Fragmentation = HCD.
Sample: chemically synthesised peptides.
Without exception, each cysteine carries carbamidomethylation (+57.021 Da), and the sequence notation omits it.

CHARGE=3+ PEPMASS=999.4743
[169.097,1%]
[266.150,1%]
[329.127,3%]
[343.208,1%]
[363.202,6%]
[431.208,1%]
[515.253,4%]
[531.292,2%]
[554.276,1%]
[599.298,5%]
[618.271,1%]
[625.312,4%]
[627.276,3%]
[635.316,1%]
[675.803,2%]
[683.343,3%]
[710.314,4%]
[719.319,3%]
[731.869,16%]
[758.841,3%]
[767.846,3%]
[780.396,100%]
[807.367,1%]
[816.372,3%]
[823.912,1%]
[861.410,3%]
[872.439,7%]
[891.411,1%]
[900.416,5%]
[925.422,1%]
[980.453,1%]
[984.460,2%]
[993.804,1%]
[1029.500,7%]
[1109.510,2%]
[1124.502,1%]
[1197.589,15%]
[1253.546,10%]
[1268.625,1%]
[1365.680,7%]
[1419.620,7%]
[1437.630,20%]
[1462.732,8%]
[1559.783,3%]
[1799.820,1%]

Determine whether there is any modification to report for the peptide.
No, none.

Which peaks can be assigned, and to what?
y3 +APR	343.208
y5 +YE	635.316
y7 +PE	861.410
y7^2+	431.208
y9 +PA	1029.500
y9^2+	515.253
y11 +PA	1197.589
y11^2+	599.298
y12 +A	1268.625
y13 +P	1365.680
y13^2+	683.343
y14 +P	1462.732
y14^2+	731.869
y15 +P	1559.783
y15^2+	780.396
y16^2+ +S	823.912
y17^2+ +P	872.439
b2 +PA	169.097
b3 +C	329.127
b5 +PK	554.276
b6 +A	625.312
b9 +PEE	980.453
b11 +GS	1124.502
b12 +E	1253.546
b12^2+	627.276
b13^2+ +P	675.803
b14 +S	1437.630
b14^2+	719.319
b15^2+ +P	767.846
b16^2+ +P	816.372
b18 +PA	1799.820
b18^2+	900.416
b20^2+ +PA	984.460
b12-18^2+	618.271
b14-18	1419.620
b14-18^2+	710.314
b15-18^2+	758.841
b16-18^2+	807.367
b18-18^2+	891.411
precursor-17^3+	993.804
int PPA	266.150
int PPPA	363.202
int PPPAPA	531.292

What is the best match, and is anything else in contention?
- PACPKAPEEGSEPSPPPAPAPAPEYEAPR | secure, 99%

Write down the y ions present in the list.
y3, y5, y7, y9, y11, y12, y13, y14, y15, y16 and y17.

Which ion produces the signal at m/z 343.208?
m/z 343.208: y3, the last 3 residues (APR), charge 1+.

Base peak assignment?
The peak at m/z 780.396 is the ion y15^2+, which here means the last 15 residues (PPPAPAPAPEYEAPR), charge 2+.